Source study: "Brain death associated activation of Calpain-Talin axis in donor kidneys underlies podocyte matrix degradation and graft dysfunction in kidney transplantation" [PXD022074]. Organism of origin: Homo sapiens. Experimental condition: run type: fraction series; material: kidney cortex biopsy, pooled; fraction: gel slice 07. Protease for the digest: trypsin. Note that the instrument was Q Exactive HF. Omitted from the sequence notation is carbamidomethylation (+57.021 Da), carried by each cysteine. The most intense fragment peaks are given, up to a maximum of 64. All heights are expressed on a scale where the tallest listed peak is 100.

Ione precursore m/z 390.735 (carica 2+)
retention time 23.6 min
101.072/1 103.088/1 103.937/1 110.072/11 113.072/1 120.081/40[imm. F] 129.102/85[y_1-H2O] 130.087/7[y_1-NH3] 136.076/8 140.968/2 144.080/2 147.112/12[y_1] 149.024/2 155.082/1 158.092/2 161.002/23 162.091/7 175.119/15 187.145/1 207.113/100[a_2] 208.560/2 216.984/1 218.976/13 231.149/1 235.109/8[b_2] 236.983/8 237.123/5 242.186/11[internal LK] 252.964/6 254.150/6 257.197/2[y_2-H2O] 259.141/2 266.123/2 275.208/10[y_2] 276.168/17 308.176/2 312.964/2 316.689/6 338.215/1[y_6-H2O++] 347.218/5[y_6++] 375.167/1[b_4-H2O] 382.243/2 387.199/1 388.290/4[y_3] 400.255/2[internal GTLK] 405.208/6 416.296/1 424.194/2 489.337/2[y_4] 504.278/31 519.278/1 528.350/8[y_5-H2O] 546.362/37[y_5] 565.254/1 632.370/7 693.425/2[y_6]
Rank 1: SFGTLKK
Confidence: 99%
Runners-up: nothing close
Calculated monoisotopic mass: 779.4541 Da
Explained intensity: 62%
Backbone bonds with an ion: 6 of 6
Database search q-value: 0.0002
Observed mass: 779.455 Da
Order taken from the database: none